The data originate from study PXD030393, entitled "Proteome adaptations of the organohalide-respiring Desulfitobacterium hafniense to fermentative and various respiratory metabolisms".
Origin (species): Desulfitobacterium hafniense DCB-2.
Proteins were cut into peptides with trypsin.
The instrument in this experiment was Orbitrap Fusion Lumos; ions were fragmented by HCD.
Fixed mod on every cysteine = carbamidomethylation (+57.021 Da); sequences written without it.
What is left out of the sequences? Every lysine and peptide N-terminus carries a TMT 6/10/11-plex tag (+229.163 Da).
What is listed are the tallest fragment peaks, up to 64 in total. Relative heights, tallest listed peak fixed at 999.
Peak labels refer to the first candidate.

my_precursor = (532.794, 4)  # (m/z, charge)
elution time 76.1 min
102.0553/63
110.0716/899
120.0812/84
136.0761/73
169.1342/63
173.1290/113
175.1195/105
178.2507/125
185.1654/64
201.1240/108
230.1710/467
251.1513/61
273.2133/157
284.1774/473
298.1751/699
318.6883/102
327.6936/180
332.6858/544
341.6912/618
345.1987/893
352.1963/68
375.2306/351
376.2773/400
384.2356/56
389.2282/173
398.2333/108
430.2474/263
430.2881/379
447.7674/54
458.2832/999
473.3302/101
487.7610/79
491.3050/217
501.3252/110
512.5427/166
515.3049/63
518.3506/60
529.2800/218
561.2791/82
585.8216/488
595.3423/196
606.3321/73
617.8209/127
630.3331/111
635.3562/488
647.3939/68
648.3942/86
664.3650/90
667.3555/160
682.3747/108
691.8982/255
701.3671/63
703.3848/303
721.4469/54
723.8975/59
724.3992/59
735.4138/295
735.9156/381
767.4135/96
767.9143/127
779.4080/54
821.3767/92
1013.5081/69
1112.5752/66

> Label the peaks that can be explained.
110.0716 imm. H, 173.1290 int(SL-CO), 201.1240 int(SL), 230.1710 tag ion, 251.1513 int(IH), 298.1751 b3(2+), 332.6858 b4-H2O(2+), 341.6912 b4(2+), 345.1987 b1, 352.1963 y4(2+), 376.2773 y1, 389.2282 b5-H2O(2+), 398.2333 b5(2+), 430.2474 y5(2+), 430.2881 a2, 447.7674 b6(2+), 458.2832 b2, 487.7610 y6(2+), 491.3050 y2, 529.2800 y7-CH4SO(2+), 561.2791 y7(2+), 585.8216 y8-CH4SO(2+), 595.3423 b3, 606.3321 y3, 617.8209 y8(2+), 635.3562 y9-CH4SO(2+), 664.3650 b4-H2O, 667.3555 y9(2+), 682.3747 b4, 691.8982 y10-CH4SO(2+), 703.3848 y4, 723.8975 y10(2+), 724.3992 y10(2+)+i, 735.4138 y11-CH4SO(2+), 735.9156 y11-CH4SO(2+)+i, 767.4135 y11(2+), 767.9143 y11(2+)+i

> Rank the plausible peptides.
1) DIHSLVLM[+15.9949]DRPDDK (near certain, 99%)

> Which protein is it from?
Filamentation induced by cAMP protein Fic (Dhaf_0086, B8FY50), residues 163 to 176.

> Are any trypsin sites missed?
No site was missed.

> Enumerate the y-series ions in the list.
y1, y2, y3, y4, y5, y6, y7, y8, y9, y10 and y11.

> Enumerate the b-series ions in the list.
b1, b2, b3, b4, b5 and b6.